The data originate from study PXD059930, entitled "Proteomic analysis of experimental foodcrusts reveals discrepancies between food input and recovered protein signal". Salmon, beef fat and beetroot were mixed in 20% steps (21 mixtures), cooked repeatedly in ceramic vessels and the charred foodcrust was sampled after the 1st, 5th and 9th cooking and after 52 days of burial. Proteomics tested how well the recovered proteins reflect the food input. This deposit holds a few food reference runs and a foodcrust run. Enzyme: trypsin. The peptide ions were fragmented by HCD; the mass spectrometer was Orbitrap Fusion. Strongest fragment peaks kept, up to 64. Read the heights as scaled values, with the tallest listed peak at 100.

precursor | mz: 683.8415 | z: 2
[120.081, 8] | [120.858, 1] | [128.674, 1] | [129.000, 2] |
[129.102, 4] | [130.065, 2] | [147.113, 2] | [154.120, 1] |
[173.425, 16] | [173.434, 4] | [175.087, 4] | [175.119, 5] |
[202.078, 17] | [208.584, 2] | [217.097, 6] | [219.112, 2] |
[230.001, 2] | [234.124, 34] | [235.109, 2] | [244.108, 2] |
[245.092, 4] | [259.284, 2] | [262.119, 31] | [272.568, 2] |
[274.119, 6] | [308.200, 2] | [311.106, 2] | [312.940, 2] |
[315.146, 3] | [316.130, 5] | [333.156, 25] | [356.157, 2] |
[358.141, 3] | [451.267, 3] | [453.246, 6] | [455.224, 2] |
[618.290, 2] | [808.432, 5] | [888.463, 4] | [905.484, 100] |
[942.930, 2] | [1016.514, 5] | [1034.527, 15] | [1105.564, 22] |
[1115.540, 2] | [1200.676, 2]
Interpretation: NFAEPGSNVYIR
Reliability: low
Alternatives: NFAEPGSNVYLR (low)
The sequence fits with Ile and with Leu.
Neutral mass: 1365.668 Da
Identified fragments under the best match: imm(F) at 120.08 | y1 at 175.12 | int(FA) at 219.11 | a2 at 234.12 | b2-H2O at 244.11 | b2-NH3 at 245.09 | b2 at 262.12 | b3-H2O at 315.15 | b3-NH3 at 316.13 | b3 at 333.16 | int(PGSN) at 356.16 | y3 at 451.27 | y8 2+ at 453.25 | int(PGSNV) at 455.22 | int(PGSNVY) at 618.29 | y7 at 808.43 | y8-NH3 at 888.46 | y8 at 905.48 | y9-H2O at 1016.51 | y9 at 1034.53 | y10 at 1105.56